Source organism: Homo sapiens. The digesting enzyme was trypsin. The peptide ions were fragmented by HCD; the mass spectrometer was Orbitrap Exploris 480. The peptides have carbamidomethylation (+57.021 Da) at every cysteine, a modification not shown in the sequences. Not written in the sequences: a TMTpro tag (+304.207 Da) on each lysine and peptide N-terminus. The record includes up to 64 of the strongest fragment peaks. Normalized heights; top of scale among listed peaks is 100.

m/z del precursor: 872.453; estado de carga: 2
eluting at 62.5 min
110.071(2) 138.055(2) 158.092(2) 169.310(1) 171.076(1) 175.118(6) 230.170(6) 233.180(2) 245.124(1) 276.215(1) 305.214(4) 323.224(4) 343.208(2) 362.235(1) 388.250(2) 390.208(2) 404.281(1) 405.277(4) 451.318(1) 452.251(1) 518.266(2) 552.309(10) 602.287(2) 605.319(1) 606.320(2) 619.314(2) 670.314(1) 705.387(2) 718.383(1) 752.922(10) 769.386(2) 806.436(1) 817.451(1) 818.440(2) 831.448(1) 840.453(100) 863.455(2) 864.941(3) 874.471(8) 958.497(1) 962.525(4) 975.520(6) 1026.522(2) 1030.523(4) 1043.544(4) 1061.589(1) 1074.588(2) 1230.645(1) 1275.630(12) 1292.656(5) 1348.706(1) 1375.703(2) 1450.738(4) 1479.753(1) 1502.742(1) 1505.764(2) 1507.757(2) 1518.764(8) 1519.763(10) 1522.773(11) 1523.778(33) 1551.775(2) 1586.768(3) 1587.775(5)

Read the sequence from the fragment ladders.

From precursor m/z 872.453 and charge 2+, the neutral mass comes to 1742.891 Da.

y ladder, read from the C-terminal end, beginning with water plus a proton (19.018):
y1 175.118: +156.100 = R
y? 390.208: +215.090 = a gap that fits N + T, or Q + S (order open)
y? 518.266: +128.058 = Q
y? 619.314: +101.048 = T
y? 718.383: +99.069 = V
y? 817.451: +99.068 = V
y? 874.471: +57.020 = G
y? 975.520: +101.049 = T
y? 1074.588: +99.068 = V
y? 1292.656: +218.068 = a gap that fits A + M(+15.99), or M + S (order open)
Whole peptide (MH+) minus the last y ion: 451.24 = M(+15.99) with the terminal +304.21

The b series goes from the N-terminus, and its starting value is a proton (1.007):
b1 452.251: +451.244 = M(+15.99) with the terminal +304.21
b? 670.314: +218.063 = a gap that fits A + M(+15.99), or M + S (order open)
b? 769.386: +99.072 = V
b? 1026.522: +257.136 = a gap that fits A + W, or R + T (order open)

So far the sequence reads M(ox)[gap 218.063]VTGVVTQ[gap 215.090]R, with masses in place of the unread parts.

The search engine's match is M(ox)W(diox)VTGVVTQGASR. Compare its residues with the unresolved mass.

218.063 = W(diox) (calculated 218.069)
215.090 = GAS (calculated 215.091)
The peptide's calculated mass is 1742.895 Da.

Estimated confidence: very likely, 90%
Ion assignments:
158.092 y1-NH3
175.118 y1
245.124 y2-NH3
305.214 cleaved tag
390.208 y4
452.251 b1
518.266 y5
602.287 y6-NH3
606.320 b2-CH4SO
619.314 y6
670.314 b2
705.387 b3-CH4SO
718.383 y7
769.386 b3
806.436 b4-CH4SO
817.451 y8
840.453 parent-CH4SO²⁺
863.455 parent-H2O²⁺
874.471 y9
958.497 y10-NH3
962.525 b6-CH4SO
975.520 y10
1026.522 b6
1061.589 b7-CH4SO
1074.588 y11
1275.630 y12-NH3
1292.656 y12
1551.775 b12-H2O